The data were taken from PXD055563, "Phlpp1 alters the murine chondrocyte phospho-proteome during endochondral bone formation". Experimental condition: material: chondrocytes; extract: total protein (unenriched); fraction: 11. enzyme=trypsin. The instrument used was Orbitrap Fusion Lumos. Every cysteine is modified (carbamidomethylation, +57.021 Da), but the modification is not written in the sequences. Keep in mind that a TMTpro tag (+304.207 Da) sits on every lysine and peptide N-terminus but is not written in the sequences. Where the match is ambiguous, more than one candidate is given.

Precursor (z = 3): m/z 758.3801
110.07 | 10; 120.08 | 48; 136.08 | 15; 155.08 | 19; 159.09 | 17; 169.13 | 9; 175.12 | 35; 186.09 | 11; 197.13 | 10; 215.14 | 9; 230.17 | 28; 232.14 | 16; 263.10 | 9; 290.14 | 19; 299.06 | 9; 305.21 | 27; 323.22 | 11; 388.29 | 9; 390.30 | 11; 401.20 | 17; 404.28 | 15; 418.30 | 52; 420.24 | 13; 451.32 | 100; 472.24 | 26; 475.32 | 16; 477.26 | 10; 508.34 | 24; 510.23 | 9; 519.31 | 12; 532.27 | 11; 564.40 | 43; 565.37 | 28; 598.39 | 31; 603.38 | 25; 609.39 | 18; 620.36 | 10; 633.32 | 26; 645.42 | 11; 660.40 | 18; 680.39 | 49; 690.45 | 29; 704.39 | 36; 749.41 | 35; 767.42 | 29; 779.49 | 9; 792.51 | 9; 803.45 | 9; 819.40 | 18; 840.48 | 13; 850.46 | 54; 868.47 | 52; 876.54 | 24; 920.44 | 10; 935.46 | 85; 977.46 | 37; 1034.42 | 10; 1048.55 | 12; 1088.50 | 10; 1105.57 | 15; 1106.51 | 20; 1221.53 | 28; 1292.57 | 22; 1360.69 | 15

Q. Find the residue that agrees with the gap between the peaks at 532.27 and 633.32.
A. Delta = 101.05; match: threonine (T) (residue mass 101.05).

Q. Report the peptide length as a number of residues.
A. 17 residues in total.

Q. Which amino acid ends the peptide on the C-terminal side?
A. R, arginine.

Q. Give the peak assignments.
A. 175.12 = y1 +R, 290.14 = y2 +D, 532.27 = y4 +LE, 633.32 = y5 +T, 819.40 = y6 +W, 920.44 = y7 +T, 977.46 = y8 +G, 1106.51 = y9 +E, 1221.53 = y10 +D, 1292.57 = y11 +A, 418.30 = b1 +L, 565.37 = b2 +F, 680.39 = b3 +D, 767.42 = b4 +S, 868.47 = b5 +T, 1088.50 = y9-18, 749.41 = b4-18, 850.46 = b5-18, 390.30 = a1, 840.48 = a5, 197.13 = int(TI-18), 215.14 = int(TI), 263.10 = int(FD), 401.20 = int(TIAD), 120.08 = immonium F, 159.09 = immonium W, 305.21 = intact tag

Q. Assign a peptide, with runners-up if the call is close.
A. LFDSTIADEGTWTLEDR
Confidence: almost certain

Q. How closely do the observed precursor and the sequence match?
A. The calculated value is m/z 758.3801, and the resulting error is 0.0 ppm.

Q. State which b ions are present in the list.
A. b1, b2, b3, b4 and b5.

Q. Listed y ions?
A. y1, y2, y4, y5, y6, y7, y8, y9, y10 and y11.

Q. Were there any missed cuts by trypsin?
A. Zero missed sites.